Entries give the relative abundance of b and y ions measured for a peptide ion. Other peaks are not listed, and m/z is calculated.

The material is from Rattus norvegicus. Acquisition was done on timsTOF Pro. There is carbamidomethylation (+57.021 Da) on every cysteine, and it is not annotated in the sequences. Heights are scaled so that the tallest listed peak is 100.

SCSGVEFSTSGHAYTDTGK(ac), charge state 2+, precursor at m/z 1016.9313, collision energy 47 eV
mz=246.145, rel_int=44, annotation=y2
mz=248.070, rel_int=23, annotation=b2
mz=335.102, rel_int=13, annotation=b3
mz=347.193, rel_int=24, annotation=y3
mz=392.123, rel_int=15, annotation=b4
mz=462.219, rel_int=17, annotation=y4
mz=491.192, rel_int=30, annotation=b5
mz=563.267, rel_int=100, annotation=y5
mz=620.234, rel_int=33, annotation=b6
mz=726.330, rel_int=17, annotation=y6
mz=767.303, rel_int=29, annotation=b7
mz=797.368, rel_int=20, annotation=y7
mz=854.335, rel_int=12, annotation=b8
mz=934.427, rel_int=15, annotation=y8
mz=955.383, rel_int=7, annotation=b9
mz=991.448, rel_int=19, annotation=y9
mz=1042.415, rel_int=13, annotation=b10
mz=1078.480, rel_int=12, annotation=y10
mz=1099.436, rel_int=15, annotation=b11
mz=1179.528, rel_int=13, annotation=y11
mz=1236.495, rel_int=14, annotation=b12
mz=1266.560, rel_int=13, annotation=y12
mz=1307.532, rel_int=9, annotation=b13
mz=1413.628, rel_int=18, annotation=y13
mz=1470.595, rel_int=7, annotation=b14
mz=1542.671, rel_int=8, annotation=y14
mz=1686.670, rel_int=15, annotation=b16
mz=1698.761, rel_int=16, annotation=y16

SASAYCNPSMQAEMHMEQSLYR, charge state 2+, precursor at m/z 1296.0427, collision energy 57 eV
mz=666.357, rel_int=100, annotation=y5
mz=795.400, rel_int=29, annotation=y6
mz=1063.499, rel_int=21, annotation=y8
mz=1069.408, rel_int=45, annotation=b10
mz=1194.539, rel_int=65, annotation=y9
mz=1197.466, rel_int=20, annotation=b11

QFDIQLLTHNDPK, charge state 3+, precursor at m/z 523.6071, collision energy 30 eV
mz=244.166, rel_int=43, annotation=y2
mz=276.134, rel_int=9, annotation=b2
mz=391.161, rel_int=19, annotation=b3
mz=412.717, rel_int=23, annotation=y7^2
mz=469.259, rel_int=23, annotation=y8^2
mz=473.235, rel_int=25, annotation=y4
mz=504.245, rel_int=20, annotation=b4
mz=533.288, rel_int=100, annotation=y9^2
mz=589.830, rel_int=20, annotation=y10^2
mz=605.814, rel_int=29, annotation=b10^2
mz=610.294, rel_int=30, annotation=y5
mz=632.304, rel_int=30, annotation=b5
mz=647.344, rel_int=48, annotation=y11^2
mz=711.342, rel_int=34, annotation=y6
mz=711.854, rel_int=12, annotation=b12^2
mz=745.388, rel_int=21, annotation=b6
mz=824.426, rel_int=72, annotation=y7
mz=858.472, rel_int=10, annotation=b7
mz=937.510, rel_int=48, annotation=y8
mz=959.520, rel_int=29, annotation=b8
mz=1065.569, rel_int=7, annotation=y9
mz=1293.680, rel_int=27, annotation=y11
mz=1325.648, rel_int=8, annotation=b11

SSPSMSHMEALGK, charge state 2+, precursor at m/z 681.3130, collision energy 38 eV
mz=388.255, rel_int=100, annotation=y4
mz=517.298, rel_int=49, annotation=y5
mz=577.229, rel_int=70, annotation=b6
mz=648.339, rel_int=62, annotation=y6
mz=785.397, rel_int=13, annotation=y7
mz=872.429, rel_int=51, annotation=y8
mz=974.371, rel_int=31, annotation=b9
mz=1003.470, rel_int=95, annotation=y9
mz=1090.502, rel_int=57, annotation=y10
mz=1158.492, rel_int=68, annotation=b11
mz=1187.555, rel_int=13, annotation=y11
mz=1274.587, rel_int=56, annotation=y12

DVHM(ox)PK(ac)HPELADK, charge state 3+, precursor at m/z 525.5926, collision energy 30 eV
mz=262.140, rel_int=31, annotation=y2
mz=336.682, rel_int=28, annotation=y6^2
mz=352.162, rel_int=40, annotation=b3
mz=405.211, rel_int=53, annotation=y7^2
mz=446.261, rel_int=30, annotation=y4
mz=452.211, rel_int=25, annotation=b7^2
mz=490.264, rel_int=34, annotation=y8^2
mz=499.197, rel_int=38, annotation=b4
mz=538.790, rel_int=26, annotation=y9^2
mz=565.258, rel_int=33, annotation=b9^2
mz=575.304, rel_int=33, annotation=y5
mz=612.308, rel_int=43, annotation=y10^2
mz=621.800, rel_int=31, annotation=b10^2
mz=672.356, rel_int=100, annotation=y6
mz=680.838, rel_int=31, annotation=y11^2
mz=714.832, rel_int=26, annotation=b12^2
mz=766.355, rel_int=14, annotation=b6
mz=809.415, rel_int=15, annotation=y7
mz=903.414, rel_int=20, annotation=b7
mz=979.521, rel_int=21, annotation=y8
mz=1076.573, rel_int=22, annotation=y9

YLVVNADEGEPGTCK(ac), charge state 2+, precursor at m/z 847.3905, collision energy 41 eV
mz=277.155, rel_int=43, annotation=b2
mz=349.154, rel_int=53, annotation=y2
mz=376.223, rel_int=56, annotation=b3
mz=450.202, rel_int=82, annotation=y3
mz=475.292, rel_int=41, annotation=b4
mz=507.223, rel_int=51, annotation=y4
mz=589.334, rel_int=53, annotation=b5
mz=604.276, rel_int=100, annotation=y5
mz=660.372, rel_int=45, annotation=b6
mz=733.319, rel_int=57, annotation=y6
mz=775.398, rel_int=36, annotation=b7
mz=790.340, rel_int=35, annotation=y7
mz=904.441, rel_int=29, annotation=b8
mz=919.383, rel_int=47, annotation=y8
mz=961.463, rel_int=39, annotation=b9
mz=1090.505, rel_int=7, annotation=b10
mz=1105.447, rel_int=29, annotation=y10
mz=1187.558, rel_int=25, annotation=b11
mz=1219.490, rel_int=32, annotation=y11

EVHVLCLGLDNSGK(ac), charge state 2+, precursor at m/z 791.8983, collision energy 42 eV
mz=189.123, rel_int=100, annotation=y1
mz=246.145, rel_int=56, annotation=y2
mz=333.177, rel_int=52, annotation=y3
mz=366.177, rel_int=40, annotation=b3
mz=447.220, rel_int=62, annotation=y4
mz=465.246, rel_int=27, annotation=b4
mz=562.247, rel_int=61, annotation=y5
mz=578.330, rel_int=41, annotation=b5
mz=675.331, rel_int=33, annotation=y6
mz=732.352, rel_int=43, annotation=y7
mz=738.360, rel_int=58, annotation=b6
mz=851.444, rel_int=22, annotation=b7
mz=908.466, rel_int=48, annotation=b8
mz=1005.467, rel_int=46, annotation=y9
mz=1021.550, rel_int=15, annotation=b9
mz=1136.577, rel_int=31, annotation=b10
mz=1217.620, rel_int=23, annotation=y11
mz=1250.620, rel_int=24, annotation=b11
mz=1337.652, rel_int=21, annotation=b12
mz=1394.673, rel_int=17, annotation=b13

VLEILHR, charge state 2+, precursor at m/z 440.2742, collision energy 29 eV
mz=312.178, rel_int=36, annotation=y2
mz=342.202, rel_int=24, annotation=b3
mz=425.262, rel_int=90, annotation=y3
mz=538.346, rel_int=38, annotation=y4
mz=667.389, rel_int=100, annotation=y5
mz=705.429, rel_int=16, annotation=b6
mz=780.473, rel_int=95, annotation=y6